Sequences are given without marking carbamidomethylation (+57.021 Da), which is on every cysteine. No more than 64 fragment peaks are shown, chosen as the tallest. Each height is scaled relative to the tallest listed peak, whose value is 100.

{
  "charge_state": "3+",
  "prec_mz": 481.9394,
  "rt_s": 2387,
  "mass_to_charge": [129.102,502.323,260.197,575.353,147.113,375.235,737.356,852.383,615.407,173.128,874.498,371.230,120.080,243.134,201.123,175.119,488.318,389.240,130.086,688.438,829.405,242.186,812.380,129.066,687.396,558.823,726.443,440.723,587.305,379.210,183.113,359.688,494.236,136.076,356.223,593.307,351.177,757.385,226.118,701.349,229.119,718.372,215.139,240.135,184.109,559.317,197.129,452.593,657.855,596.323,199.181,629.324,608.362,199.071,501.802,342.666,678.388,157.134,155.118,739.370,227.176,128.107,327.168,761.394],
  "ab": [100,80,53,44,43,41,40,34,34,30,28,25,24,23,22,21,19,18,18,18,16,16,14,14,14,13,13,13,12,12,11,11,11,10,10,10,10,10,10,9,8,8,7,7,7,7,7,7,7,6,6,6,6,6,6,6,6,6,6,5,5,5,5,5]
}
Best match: LKESENQILELK
Probability: 0.99
Formula: C63H110N16O22
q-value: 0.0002
Order not shown by the fragments: L1-K2, S4-E5
Fragment matches: 129.10 -> y1-H2O | 130.09 -> y1-NH3 | 147.11 -> y1 | 242.19 -> b2 | 260.20 -> y2 | 342.67 -> b6-NH3^2 | 351.18 -> b6^2 | 371.23 -> b3 | 389.24 -> y3 | 502.32 -> y4 | 587.31 -> b5 | 593.31 -> y10-NH3^2 | 615.41 -> y5 | 701.35 -> b6 | 726.44 -> y6-NH3 | 812.38 -> b7-NH3 | 829.41 -> b7
Further peaks fit a co-eluting peptide: AGTVNKGELSISLR (3+, m/z 482.27): 129.07 -> b2 | 175.12 -> y1 | 375.24 -> y3 | 488.32 -> y4 | 575.35 -> y5 | 688.44 -> y6 | 757.39 -> b8 | 874.50 -> y8

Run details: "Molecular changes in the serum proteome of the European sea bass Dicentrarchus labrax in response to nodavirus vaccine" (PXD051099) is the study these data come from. Taxonomy: Dicentrarchus labrax. Experimental condition: material: blood serum. Digested with trypsin. Instrument: Orbitrap Exploris 480.